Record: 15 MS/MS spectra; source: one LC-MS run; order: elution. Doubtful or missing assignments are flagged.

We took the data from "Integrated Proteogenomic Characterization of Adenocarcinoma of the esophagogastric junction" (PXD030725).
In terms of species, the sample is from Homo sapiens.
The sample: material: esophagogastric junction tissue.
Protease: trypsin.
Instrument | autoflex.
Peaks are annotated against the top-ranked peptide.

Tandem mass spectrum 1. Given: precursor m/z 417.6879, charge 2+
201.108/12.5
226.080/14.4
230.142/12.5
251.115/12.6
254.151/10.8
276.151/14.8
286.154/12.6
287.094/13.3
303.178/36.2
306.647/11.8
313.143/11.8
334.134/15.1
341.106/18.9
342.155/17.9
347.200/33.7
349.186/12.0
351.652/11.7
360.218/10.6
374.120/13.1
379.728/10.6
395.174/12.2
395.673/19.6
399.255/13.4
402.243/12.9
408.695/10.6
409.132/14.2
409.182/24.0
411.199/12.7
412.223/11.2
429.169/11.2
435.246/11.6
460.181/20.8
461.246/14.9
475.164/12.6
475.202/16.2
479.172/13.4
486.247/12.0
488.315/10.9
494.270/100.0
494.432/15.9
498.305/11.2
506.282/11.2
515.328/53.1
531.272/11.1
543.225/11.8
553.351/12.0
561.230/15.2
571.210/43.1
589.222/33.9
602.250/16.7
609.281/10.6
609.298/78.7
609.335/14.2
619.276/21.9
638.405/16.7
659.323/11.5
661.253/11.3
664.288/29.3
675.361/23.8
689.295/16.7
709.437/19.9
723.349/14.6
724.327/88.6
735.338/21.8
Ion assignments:
- b2, 226.080
- b3, 341.106
- y3, 347.200
- y4, 494.270
- a5, 561.230
- b5-H2O, 571.210
- b5, 589.222
- y5, 609.298
Sequence: QD(-18.01)DFTAR (prob. 0.55)
Measured neutral mass: 833.361 Da

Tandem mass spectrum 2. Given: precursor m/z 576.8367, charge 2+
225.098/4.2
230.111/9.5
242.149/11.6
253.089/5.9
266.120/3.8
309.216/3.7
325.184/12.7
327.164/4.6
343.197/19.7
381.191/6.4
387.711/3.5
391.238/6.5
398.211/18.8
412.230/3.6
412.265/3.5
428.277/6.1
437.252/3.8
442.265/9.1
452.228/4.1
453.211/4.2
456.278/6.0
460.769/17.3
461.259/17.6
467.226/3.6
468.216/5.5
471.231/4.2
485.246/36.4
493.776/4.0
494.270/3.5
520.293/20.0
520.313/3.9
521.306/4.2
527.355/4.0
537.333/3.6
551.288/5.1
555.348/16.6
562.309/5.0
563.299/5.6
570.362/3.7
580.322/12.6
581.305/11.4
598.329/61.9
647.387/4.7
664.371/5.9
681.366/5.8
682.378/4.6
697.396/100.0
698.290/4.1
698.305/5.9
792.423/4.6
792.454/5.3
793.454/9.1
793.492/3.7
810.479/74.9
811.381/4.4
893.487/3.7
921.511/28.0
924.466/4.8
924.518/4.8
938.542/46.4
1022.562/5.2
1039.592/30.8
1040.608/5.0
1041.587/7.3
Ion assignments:
- int SH, 225.098
- int TQ, 230.111
- int QL, 242.149
- b3-H2O, 325.184
- b3, 343.197
- y3-NH3, 381.191
- y3, 398.211
- int VLSH, 437.252
- int TQLV, 442.265
- b4, 456.278
- y8-H2O++, 460.769
- y8-NH3++, 461.259
- y4-NH3, 468.216
- y4, 485.246
- y9++, 520.293
- a5, 527.355
- b5-H2O, 537.333
- b5, 555.348
- y5-H2O, 580.322
- y5-NH3, 581.305
- y5, 598.329
- y6, 697.396
- y7-NH3, 793.454
- y7, 810.479
- y8-NH3, 921.511
- y8, 938.542
- y9-NH3, 1022.562
- y9, 1039.592
Sequence: ITQLVLSHNK (prob. 0.99)
Monoisotopic mass: 1151.6663 Da; Error: -6.4 ppm; Backbone bonds with an ion: 7 of 9; Measured neutral mass: 1151.659 Da; Specificity: one end was not made by the enzyme

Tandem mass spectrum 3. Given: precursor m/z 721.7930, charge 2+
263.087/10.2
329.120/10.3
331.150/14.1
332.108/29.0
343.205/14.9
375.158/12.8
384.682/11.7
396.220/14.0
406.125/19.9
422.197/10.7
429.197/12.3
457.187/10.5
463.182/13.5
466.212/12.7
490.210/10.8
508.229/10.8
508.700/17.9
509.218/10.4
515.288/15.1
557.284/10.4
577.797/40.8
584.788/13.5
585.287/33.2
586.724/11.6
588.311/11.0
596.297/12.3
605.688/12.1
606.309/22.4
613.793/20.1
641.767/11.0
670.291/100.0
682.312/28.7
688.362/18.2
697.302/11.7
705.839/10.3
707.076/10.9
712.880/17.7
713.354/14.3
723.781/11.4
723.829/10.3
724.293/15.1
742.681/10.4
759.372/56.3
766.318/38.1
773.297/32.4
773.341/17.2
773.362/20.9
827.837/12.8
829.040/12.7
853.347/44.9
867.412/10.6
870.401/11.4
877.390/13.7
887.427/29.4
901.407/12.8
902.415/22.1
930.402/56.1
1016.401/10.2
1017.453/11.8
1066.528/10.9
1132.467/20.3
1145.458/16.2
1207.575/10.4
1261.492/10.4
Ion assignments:
- int SDE, 332.108
- b8-NH3++, 457.187
- int PYSD, 463.182
- b5-NH3, 490.210
- b9++, 509.218
- b6, 670.291
- y6, 773.297
- a8, 902.415
- b8, 930.402
- b9, 1017.453
- b10, 1132.467
- b11, 1261.492
Sequence: ASHPNYPYSDEY (prob. 0.65)
Measured neutral mass: 1441.571 Da

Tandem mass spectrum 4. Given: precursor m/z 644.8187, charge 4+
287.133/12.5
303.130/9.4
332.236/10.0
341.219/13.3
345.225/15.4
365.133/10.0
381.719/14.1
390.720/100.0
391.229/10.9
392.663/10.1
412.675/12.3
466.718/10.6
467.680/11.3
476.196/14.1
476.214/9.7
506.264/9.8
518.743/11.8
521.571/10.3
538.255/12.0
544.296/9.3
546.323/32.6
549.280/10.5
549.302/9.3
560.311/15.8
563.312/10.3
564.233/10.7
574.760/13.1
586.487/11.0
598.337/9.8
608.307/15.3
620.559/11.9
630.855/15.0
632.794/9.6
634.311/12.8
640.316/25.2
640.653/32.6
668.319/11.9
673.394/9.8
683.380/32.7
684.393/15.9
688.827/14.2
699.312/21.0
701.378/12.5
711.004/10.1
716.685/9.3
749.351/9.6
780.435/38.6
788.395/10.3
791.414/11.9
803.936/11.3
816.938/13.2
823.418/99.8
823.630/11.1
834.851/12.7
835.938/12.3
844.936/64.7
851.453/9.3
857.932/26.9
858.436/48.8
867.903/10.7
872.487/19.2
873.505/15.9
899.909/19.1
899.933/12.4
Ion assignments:
- int SQA, 287.133
- b3, 303.130
- y7-H2O++, 381.719
- y7++, 390.720
- b13+++, 506.264
- y13+++, 521.571
- y5, 546.323
- b14+++, 549.280
- precursor-H2O++++, 640.316
- y6, 683.380
- b12++, 701.378
- b19+++, 749.351
- y7, 780.435
- b7, 788.395
- b14++, 823.418
Sequence: TSNKPLM(+15.99)IIHHLDEC(+47.98)PHSQALK (prob. 0.35)
Measured neutral mass: 2575.246 Da

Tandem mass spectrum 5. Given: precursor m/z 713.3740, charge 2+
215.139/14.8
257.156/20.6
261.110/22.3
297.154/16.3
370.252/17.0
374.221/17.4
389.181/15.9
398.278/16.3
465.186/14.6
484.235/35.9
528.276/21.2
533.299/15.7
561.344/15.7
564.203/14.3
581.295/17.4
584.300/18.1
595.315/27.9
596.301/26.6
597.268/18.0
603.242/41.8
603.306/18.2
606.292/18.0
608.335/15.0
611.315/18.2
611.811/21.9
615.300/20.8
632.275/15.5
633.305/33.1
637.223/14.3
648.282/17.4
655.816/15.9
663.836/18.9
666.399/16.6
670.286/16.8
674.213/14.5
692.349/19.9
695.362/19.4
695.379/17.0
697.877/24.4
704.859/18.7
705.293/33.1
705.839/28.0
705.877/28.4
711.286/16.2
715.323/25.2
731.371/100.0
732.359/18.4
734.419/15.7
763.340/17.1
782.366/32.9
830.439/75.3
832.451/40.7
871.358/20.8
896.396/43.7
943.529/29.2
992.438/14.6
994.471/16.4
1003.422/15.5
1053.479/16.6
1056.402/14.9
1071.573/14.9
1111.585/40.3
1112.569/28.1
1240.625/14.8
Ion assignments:
- b3-H2O, 297.154
- y4-NH3, 484.235
- b6, 596.301
- y11-H2O++, 611.315
- y11-NH3++, 611.811
- y12++, 663.836
- precursor-NH3++, 704.859
- y6, 731.371
- y7, 830.439
- y8, 943.529
- y10, 1111.585
Sequence: VSQGQ(-17.03)LVVMQPEK (prob. 0.35)
Measured neutral mass: 1424.733 Da

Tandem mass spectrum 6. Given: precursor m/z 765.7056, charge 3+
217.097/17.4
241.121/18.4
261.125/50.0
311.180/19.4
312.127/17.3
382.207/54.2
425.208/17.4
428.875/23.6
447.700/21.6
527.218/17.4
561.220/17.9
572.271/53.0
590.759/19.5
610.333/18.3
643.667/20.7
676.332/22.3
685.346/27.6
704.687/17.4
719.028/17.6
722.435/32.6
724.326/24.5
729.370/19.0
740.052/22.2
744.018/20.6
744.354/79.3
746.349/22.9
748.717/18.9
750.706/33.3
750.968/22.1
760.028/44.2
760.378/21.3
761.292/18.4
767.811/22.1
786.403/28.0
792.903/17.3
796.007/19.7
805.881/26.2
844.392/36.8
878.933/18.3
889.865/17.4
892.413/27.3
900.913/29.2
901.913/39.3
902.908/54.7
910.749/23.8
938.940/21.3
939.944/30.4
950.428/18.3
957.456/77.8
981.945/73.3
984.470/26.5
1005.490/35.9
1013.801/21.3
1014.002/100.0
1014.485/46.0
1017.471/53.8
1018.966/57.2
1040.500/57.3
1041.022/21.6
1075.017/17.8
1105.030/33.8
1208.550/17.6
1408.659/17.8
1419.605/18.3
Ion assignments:
- b4, 382.207
- y3, 425.208
- y4, 572.271
- y18+++, 676.332
- y5, 685.346
- b15-H2O++, 746.349
- precursor-NH3+++, 760.028
- y6, 786.403
- b16++, 805.881
- y16-NH3++, 892.413
- y16++, 900.913
- y17++, 957.456
- b19-H2O++, 984.470
- y18-NH3++, 1005.490
- y18++, 1014.002
- y19-H2O++, 1040.500
- b20++, 1075.017
- b14, 1408.659
- y13-NH3, 1419.605
Sequence: NT(-18.01)AIINIHAGSC(+57.02)SSTTIFDYK (prob. 0.35)
Measured neutral mass: 2294.095 Da

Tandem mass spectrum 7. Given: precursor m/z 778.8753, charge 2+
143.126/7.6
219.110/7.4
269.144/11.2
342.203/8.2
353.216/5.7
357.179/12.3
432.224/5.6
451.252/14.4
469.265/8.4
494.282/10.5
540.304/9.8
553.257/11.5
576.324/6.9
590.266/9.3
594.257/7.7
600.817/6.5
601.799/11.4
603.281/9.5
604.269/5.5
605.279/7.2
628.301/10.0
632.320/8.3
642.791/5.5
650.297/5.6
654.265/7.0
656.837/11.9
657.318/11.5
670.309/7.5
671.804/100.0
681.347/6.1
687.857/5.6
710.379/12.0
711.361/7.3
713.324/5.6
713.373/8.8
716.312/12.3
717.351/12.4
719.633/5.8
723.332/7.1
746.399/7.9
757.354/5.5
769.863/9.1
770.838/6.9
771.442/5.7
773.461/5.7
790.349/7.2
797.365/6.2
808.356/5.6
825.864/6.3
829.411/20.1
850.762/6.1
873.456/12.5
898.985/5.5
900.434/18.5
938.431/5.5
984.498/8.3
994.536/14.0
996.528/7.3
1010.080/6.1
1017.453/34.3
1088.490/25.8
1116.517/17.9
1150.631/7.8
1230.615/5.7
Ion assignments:
- b2, 269.144
- int NEL, 357.179
- y4, 432.224
- b4-H2O, 451.252
- b4, 469.265
- b5, 540.304
- y6, 604.269
- b7, 711.361
- y7, 717.351
- precursor-H2O++, 769.863
- y10, 1017.453
- y11, 1088.490
Sequence: (+26.02)-ELSLAGNELGDEGAR (prob. 0.85)
Monoisotopic mass: 1555.7478 Da; Error: -7.6 ppm; Backbone bonds with an ion: 7 of 14; Measured neutral mass: 1555.736 Da

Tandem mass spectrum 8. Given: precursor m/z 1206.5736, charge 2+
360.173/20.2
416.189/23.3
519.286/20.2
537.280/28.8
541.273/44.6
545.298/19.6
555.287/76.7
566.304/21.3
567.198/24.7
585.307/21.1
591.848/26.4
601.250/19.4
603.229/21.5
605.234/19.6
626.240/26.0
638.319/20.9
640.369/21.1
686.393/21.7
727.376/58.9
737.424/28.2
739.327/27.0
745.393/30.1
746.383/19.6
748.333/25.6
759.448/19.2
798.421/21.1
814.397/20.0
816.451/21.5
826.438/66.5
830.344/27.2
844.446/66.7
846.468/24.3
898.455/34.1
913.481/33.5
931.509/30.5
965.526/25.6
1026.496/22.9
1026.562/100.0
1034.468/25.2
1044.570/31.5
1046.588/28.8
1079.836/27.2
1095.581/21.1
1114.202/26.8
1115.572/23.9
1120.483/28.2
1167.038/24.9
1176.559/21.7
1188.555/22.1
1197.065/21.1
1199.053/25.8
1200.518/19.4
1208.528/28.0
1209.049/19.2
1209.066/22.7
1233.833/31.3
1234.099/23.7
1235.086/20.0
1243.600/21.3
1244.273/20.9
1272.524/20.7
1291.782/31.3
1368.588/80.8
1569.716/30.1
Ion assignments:
- b5-H2O, 555.287
- y5, 601.250
- b7-H2O, 727.376
- b7, 745.393
- b8-H2O, 826.438
- b8, 844.446
- b9-H2O, 913.481
- b10-H2O, 1026.562
- b10, 1044.570
- y12, 1368.588
Sequence: TWALTTAVSIPEQDNIAC(+57.02)TSPH (prob. 0.60)
Measured neutral mass: 2411.133 Da

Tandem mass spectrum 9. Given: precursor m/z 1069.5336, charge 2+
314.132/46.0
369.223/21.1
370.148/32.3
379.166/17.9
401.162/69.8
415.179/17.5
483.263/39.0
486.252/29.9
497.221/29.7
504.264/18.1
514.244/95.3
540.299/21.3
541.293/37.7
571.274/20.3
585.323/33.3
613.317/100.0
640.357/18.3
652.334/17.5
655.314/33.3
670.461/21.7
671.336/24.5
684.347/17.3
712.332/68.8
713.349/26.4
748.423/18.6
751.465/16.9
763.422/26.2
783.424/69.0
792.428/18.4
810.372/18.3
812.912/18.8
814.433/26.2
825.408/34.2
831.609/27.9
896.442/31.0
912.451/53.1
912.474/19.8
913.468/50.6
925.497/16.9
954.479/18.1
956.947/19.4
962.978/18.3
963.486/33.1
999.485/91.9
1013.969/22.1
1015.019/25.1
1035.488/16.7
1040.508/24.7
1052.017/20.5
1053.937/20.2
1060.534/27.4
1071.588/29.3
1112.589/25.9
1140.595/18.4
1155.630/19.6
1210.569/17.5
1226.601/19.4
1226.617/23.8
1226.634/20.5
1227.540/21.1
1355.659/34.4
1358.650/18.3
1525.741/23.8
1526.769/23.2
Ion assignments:
- b4, 401.162
- y5, 483.263
- a5, 486.252
- b5, 514.244
- y6, 540.299
- a6, 585.323
- b6, 613.317
- b7-H2O, 652.334
- y7, 655.314
- y8, 712.332
- b8, 783.424
- y17++, 812.912
- y9, 825.408
- y10, 912.451
- b9, 912.474
- y11, 999.485
- b10, 1040.508
- precursor-H2O++, 1060.534
- y13, 1226.617
- b12, 1226.634
- y14, 1355.659
- y16, 1525.741
Sequence: DVEGIVGLEQVSSLGDGPPGGR (prob. 0.99)
Monoisotopic mass: 2137.0651 Da; Error: -5.8 ppm; Backbone bonds with an ion: 13 of 21; Measured neutral mass: 2137.053 Da

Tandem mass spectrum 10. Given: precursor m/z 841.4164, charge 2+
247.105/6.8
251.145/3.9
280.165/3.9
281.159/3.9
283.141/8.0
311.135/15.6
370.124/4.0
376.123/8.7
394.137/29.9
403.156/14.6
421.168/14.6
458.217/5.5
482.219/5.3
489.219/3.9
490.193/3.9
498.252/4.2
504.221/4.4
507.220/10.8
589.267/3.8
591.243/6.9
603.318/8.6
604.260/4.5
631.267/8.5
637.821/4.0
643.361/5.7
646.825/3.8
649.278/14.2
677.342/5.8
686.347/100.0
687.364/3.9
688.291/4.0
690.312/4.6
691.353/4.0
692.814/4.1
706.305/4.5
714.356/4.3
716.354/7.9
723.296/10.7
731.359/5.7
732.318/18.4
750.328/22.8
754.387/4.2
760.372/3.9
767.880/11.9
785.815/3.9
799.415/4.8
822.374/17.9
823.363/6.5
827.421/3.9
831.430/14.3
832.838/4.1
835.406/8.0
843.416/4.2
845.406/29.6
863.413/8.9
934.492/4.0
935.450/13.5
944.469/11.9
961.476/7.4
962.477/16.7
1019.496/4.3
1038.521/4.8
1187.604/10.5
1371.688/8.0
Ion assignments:
- a2, 283.141
- b2, 311.135
- y4, 603.318
- y11++, 637.821
- y12-H2O++, 677.342
- y12++, 686.347
- y5-H2O, 714.356
- y13++, 767.880
- y6, 831.430
- y10, 1187.604
- y12, 1371.688
Sequence: FYPSGGLEVEWELR (prob. 0.85)
Monoisotopic mass: 1680.8148 Da; Error: +2.1 ppm; Backbone bonds with an ion: 6 of 13; Measured neutral mass: 1680.818 Da; Specificity: one end was not made by the enzyme

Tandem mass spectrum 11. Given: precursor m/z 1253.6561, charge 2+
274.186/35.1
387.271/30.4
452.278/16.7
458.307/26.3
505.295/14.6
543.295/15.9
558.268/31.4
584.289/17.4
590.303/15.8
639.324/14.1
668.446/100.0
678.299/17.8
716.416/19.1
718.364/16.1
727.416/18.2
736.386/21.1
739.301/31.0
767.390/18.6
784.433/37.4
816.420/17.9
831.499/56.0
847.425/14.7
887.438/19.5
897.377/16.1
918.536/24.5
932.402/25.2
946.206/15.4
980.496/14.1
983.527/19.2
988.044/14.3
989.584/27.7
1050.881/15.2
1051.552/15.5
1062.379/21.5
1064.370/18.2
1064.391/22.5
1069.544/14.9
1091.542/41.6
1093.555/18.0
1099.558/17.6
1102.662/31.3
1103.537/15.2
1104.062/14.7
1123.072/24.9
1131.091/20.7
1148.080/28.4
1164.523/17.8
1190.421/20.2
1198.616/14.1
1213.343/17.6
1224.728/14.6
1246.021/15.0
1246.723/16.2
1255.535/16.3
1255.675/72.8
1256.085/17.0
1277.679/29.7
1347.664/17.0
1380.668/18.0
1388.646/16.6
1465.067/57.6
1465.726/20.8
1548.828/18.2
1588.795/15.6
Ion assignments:
- y2, 274.186
- y3, 387.271
- y4, 458.307
- b5, 543.295
- y6, 668.446
- b8, 784.433
- y7, 831.499
- y8, 918.536
- y9, 989.584
- y10, 1102.662
- y14, 1548.828
- b16, 1588.795
Sequence: VLLGC(+57.02)GALSSTC(+57.02)GQLASYPLALVR (prob. 0.90)
Monoisotopic mass: 2505.3084 Da; Error: -4.3 ppm; Backbone bonds with an ion: 11 of 23; Measured neutral mass: 2505.298 Da; Specificity: one end was not made by the enzyme

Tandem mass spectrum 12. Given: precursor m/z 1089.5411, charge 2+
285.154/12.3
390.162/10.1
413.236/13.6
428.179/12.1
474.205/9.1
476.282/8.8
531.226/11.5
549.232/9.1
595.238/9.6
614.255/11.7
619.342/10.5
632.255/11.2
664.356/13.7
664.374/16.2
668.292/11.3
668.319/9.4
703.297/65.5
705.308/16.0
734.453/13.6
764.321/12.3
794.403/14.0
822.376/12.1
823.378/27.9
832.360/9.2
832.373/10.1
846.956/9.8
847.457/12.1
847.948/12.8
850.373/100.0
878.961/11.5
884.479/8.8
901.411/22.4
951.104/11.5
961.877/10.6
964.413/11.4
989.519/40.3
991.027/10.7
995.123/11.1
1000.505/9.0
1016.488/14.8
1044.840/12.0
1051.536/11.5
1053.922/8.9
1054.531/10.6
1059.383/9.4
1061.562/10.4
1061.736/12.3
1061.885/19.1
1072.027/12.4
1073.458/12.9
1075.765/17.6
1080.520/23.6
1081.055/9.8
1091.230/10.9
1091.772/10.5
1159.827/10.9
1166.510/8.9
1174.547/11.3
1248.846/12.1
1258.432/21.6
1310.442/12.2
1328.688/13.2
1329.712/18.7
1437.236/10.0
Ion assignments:
- b5, 474.205
- b6, 531.226
- b7-H2O, 614.255
- b7, 632.255
- y5, 664.374
- b8, 703.297
- a9, 822.376
- b9-H2O, 832.360
- b9, 850.373
- y8, 989.519
- precursor-H2O++, 1080.520
- y11, 1328.688
Sequence: PGGDFGTAFPEIPVEFLQEK (prob. 0.85)
Monoisotopic mass: 2177.0681 Da; Error: -0.2 ppm; Backbone bonds with an ion: 7 of 19; Measured neutral mass: 2177.068 Da

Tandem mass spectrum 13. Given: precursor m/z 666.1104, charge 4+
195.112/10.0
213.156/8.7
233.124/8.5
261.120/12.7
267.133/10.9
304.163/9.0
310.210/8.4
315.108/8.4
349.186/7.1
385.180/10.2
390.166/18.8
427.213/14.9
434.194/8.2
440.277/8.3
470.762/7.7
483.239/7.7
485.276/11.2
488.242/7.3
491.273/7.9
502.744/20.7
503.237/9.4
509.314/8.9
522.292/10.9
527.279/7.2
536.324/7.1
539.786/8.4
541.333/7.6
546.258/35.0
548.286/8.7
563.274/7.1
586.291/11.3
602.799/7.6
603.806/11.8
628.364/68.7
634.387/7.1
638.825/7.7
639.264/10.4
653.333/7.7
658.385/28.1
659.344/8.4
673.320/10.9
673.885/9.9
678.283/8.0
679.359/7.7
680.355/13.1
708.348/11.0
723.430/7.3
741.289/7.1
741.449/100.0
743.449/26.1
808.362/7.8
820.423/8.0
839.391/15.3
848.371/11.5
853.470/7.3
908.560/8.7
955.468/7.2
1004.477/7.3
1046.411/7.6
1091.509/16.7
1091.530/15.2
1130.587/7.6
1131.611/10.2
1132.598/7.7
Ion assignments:
- int PYE, 390.166
- y8++, 502.744
- y9++, 546.258
- y10++, 602.799
- b6, 628.364
- y11++, 659.344
- b7-H2O, 723.430
- b7, 741.449
- y8, 1004.477
- y9, 1091.509
Sequence: KGELSIIPYEITLLSPC(+57.02)LHMLPH (prob. 0.90)
Monoisotopic mass: 2660.4070 Da; Error: +2.1 ppm; Backbone bonds with an ion: 6 of 22; Measured neutral mass: 2660.412 Da; Specificity: one end was not made by the enzyme

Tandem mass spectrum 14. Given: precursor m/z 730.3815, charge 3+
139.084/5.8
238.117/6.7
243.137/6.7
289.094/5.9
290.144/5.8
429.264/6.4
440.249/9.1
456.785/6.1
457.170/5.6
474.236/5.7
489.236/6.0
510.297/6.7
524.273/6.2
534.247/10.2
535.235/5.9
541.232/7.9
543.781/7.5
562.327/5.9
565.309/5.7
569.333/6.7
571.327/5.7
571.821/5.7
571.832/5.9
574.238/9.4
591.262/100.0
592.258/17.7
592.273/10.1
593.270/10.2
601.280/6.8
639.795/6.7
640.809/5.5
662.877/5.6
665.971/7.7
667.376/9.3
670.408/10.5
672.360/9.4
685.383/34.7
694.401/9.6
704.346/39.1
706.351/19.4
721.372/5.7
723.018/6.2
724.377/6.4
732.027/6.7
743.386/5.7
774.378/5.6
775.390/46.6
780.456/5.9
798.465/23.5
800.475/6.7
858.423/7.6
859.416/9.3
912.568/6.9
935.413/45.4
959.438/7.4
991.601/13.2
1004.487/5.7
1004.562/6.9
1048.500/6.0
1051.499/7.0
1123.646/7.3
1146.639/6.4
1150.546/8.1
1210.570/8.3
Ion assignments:
- int QC(+57.02), 289.094
- y4, 534.247
- y5-NH3, 574.238
- y5, 591.262
- y11++, 639.795
- b7-H2O, 667.376
- b7, 685.383
- y6, 704.346
- precursor-H2O+++, 724.377
- y7, 775.390
- b8-H2O, 780.456
- b8, 798.465
- y8, 935.413
- y9, 1048.500
Sequence: ITAQTAVLIETLC(+57.02)ALGAQC(+57.02)R (prob. 0.90)
Monoisotopic mass: 2188.1344 Da; Error: -5.4 ppm; Backbone bonds with an ion: 9 of 19; Measured neutral mass: 2188.123 Da; Specificity: one end was not made by the enzyme

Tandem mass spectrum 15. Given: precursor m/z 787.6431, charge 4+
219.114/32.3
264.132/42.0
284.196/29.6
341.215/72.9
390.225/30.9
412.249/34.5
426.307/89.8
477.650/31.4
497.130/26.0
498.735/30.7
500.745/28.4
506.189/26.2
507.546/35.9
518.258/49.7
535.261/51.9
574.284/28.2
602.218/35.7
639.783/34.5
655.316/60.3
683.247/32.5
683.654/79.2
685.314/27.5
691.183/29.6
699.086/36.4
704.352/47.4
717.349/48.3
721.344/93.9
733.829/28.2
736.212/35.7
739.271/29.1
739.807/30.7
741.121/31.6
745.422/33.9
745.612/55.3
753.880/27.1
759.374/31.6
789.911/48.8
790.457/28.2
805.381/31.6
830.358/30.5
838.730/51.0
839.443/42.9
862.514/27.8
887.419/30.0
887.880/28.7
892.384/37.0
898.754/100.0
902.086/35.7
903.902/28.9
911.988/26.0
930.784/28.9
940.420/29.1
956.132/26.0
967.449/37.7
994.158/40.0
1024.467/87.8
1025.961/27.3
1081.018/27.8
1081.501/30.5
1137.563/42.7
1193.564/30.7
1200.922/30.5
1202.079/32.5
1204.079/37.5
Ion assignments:
- y5+++, 219.114
- b3, 284.196
- b4, 341.215
- y4, 518.258
- y5, 655.316
- b7, 745.422
- y14++, 830.358
- y23+++, 898.754
- y15++, 903.902
- y18++, 1024.467
- y19++, 1081.018
- y20++, 1137.563
- y21-NH3++, 1193.564
- y21++, 1202.079
Sequence: GLLGIYQELLGLAFHHEEGASAWHEDVR (prob. 0.90)
Monoisotopic mass: 3146.5574 Da; Error: -4.5 ppm; Backbone bonds with an ion: 11 of 27; Measured neutral mass: 3146.543 Da; Specificity: one end was not made by the enzyme